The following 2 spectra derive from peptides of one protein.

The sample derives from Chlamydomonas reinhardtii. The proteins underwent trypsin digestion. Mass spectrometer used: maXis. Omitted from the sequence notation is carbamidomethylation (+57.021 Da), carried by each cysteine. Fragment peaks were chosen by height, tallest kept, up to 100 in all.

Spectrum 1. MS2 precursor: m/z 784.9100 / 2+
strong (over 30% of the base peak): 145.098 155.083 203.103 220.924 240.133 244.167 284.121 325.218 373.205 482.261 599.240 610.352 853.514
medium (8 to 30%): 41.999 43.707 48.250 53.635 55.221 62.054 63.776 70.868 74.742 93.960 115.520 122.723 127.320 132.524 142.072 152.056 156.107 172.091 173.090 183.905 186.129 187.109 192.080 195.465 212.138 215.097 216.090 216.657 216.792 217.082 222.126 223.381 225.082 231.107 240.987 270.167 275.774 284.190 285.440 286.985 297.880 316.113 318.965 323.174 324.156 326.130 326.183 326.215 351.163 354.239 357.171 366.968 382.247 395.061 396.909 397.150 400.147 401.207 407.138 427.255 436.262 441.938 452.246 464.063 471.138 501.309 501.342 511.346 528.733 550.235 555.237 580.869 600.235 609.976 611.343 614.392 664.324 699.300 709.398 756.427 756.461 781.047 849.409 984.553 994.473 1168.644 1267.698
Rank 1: ATEVDAEPAAIEKPK (prob. 0.99)
Fragment assignments: a2 = 145.098, b2-H2O = 155.083, b2 = 173.090, internal-PAA = 240.133, y2 = 244.167, b3-H2O = 284.121, b4 = 401.207, y8++ = 427.255, internal-PAAIE = 482.261, y4 = 501.309, y5 = 614.392, y7 = 756.461, y8 = 853.514, y11 = 1168.644, y12 = 1267.698

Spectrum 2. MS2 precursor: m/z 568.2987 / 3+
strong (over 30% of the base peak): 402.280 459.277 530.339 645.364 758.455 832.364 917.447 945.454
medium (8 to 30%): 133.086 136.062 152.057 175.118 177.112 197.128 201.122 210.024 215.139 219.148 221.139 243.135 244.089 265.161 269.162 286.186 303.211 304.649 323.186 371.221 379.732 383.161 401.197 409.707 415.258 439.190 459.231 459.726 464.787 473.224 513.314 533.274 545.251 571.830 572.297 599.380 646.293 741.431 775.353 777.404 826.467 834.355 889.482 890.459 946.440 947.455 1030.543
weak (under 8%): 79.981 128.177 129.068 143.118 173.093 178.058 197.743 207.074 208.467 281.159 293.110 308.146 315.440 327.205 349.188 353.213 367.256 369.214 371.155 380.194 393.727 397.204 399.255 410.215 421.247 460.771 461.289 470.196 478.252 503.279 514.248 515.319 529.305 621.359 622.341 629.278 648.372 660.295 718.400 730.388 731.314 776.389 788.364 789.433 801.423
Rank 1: TCRLDEGLLDQVKR (prob. 0.99)
Fragment assignments: y1 = 175.118, y2-NH3 = 286.186, y2 = 303.211, y5++ = 323.186, y6-NH3++ = 371.221, y6++ = 379.732, y3 = 402.280, y8++ = 464.787, b8++ = 473.224, y4-NH3 = 513.314, b4-NH3 = 514.248, y9++ = 529.305, y4 = 530.339, internal-CRLD = 545.251, b5-NH3 = 629.278, y5 = 645.364, b5 = 646.293, y6-NH3 = 741.431, y6 = 758.455, b6 = 775.353, y13++ = 801.423, b7 = 832.364, a8 = 917.447, b8 = 945.454

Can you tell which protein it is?
RNA helicase (CHLRE_02g118300v5, A8JGT1).

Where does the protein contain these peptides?
ATEVDAEPAAIEKPK (39-53), TCRLDEGLLDQVKR (588-601).

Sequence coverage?
Of 737 residues, they cover 29 (4%).